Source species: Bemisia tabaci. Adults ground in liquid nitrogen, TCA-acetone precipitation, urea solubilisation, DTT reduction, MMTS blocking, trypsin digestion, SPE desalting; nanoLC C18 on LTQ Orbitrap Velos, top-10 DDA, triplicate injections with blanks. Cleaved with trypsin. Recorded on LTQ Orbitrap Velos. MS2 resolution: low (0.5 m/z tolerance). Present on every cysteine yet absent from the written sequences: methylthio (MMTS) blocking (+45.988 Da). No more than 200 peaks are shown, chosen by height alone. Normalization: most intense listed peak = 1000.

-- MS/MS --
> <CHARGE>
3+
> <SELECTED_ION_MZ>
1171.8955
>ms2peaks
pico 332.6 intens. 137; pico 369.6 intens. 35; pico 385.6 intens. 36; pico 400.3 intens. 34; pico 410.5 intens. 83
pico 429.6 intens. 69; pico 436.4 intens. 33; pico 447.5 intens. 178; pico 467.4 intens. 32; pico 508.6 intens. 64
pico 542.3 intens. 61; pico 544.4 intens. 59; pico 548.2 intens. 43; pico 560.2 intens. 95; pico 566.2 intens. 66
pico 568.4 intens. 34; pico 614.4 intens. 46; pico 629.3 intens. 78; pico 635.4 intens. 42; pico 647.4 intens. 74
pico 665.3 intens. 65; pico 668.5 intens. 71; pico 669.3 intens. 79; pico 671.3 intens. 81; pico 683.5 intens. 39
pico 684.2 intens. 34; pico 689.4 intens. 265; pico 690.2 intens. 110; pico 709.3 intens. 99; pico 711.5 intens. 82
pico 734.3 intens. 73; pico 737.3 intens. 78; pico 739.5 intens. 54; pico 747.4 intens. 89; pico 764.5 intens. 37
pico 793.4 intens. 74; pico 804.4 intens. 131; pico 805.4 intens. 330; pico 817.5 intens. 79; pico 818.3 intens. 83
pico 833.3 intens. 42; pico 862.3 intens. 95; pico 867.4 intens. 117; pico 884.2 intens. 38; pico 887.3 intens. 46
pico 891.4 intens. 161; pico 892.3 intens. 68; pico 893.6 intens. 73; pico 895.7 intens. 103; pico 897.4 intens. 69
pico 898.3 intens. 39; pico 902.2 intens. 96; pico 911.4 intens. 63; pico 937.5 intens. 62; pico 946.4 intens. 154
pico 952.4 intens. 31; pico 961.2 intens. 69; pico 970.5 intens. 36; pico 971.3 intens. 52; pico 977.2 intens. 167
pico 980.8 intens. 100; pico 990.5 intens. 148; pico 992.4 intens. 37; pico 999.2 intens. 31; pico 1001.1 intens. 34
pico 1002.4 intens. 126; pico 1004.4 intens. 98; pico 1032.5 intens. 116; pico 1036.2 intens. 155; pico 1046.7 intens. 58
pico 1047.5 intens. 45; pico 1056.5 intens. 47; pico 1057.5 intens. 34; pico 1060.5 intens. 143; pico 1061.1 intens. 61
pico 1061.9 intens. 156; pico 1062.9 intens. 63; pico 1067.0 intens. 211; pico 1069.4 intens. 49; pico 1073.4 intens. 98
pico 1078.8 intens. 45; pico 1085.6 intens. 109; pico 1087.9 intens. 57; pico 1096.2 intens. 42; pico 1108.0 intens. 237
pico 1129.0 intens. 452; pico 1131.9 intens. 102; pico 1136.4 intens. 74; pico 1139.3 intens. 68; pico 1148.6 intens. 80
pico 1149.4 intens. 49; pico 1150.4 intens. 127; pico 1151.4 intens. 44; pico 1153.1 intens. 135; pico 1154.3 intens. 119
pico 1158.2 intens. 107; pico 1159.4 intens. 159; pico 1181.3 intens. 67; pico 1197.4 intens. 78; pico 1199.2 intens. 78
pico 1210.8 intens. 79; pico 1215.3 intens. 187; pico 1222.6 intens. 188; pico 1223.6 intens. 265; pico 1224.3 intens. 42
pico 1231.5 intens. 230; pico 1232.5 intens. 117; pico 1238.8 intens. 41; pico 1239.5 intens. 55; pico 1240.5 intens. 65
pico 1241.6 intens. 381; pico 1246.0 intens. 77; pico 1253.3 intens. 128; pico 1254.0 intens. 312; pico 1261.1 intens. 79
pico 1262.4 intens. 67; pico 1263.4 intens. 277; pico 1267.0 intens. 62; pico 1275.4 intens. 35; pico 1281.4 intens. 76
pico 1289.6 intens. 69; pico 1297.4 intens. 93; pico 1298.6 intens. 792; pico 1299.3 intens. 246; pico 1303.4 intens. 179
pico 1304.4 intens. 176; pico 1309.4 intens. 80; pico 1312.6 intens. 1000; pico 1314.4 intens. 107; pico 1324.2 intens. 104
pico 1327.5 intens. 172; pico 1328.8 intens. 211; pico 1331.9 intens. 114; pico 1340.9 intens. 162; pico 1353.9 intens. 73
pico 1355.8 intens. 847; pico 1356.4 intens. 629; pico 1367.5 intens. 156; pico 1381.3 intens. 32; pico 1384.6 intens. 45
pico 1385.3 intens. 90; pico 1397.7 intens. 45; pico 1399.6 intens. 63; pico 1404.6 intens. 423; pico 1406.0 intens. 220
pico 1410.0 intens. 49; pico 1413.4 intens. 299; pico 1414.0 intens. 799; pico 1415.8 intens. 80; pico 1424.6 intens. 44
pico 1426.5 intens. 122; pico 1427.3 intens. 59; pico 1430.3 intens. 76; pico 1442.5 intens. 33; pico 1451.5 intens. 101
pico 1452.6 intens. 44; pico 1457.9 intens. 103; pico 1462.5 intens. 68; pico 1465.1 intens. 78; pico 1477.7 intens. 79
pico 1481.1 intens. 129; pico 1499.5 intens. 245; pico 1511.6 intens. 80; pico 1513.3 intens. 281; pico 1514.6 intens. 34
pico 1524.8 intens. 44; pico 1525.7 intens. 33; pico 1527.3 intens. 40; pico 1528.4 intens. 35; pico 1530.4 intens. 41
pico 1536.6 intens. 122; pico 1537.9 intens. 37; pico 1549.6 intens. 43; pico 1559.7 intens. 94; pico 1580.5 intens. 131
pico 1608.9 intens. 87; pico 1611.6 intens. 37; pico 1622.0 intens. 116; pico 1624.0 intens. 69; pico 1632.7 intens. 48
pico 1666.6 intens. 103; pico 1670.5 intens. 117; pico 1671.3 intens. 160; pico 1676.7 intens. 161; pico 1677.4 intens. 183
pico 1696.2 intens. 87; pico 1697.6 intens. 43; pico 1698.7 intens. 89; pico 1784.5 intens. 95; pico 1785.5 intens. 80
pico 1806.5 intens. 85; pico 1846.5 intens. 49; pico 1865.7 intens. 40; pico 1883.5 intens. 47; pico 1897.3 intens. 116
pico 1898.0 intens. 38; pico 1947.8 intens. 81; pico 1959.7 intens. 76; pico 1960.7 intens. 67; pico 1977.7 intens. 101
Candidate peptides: {"TADGITQGGYSYIDAYGLLQSVSYVSDPVNGFR": "90%"}
Modified residues: none
Chemical formula: C157H233N39O53
Calculated monoisotopic mass: 3512.6736 Da
Error: -2.5 ppm
Bond coverage: 15 of 32
Source protein: Cuticle protein 6 (BEMITA_LOCUS13566, A0A9P0AN23)
Species: Bemisia tabaci
Observed mass: 3512.665 Da
Order taken from the database: T1-A2, D3-Q7, G8-I13, Q20-V22, S23-Y24, P28-V29, N30-F32
Explained peaks: 669.3 (b7-H2O), 671.3 (y6-H2O), 689.4 (y6), 804.4 (y7), 867.4 (b17^2), 891.4 (y8), 892.3 (y8 isotope), 946.4 (b10-H2O), 980.8 (b19^2), 990.5 (y9), 1001.1 (y18^2), 1129.0 (b22-H2O^2), 1222.6 (y11-H2O), 1240.5 (y11), 1254.0 (b24-H2O^2), 1312.6 (b25^2), 1327.5 (b13), 1355.8 (b26^2), 1413.4 (b27^2), 1414.0 (y26^2), 1424.6 (b14-H2O), 1442.5 (b14), 1511.6 (b29^2), 1670.5 (b32^2), 1671.3 (y31^2), 1676.7 (b16)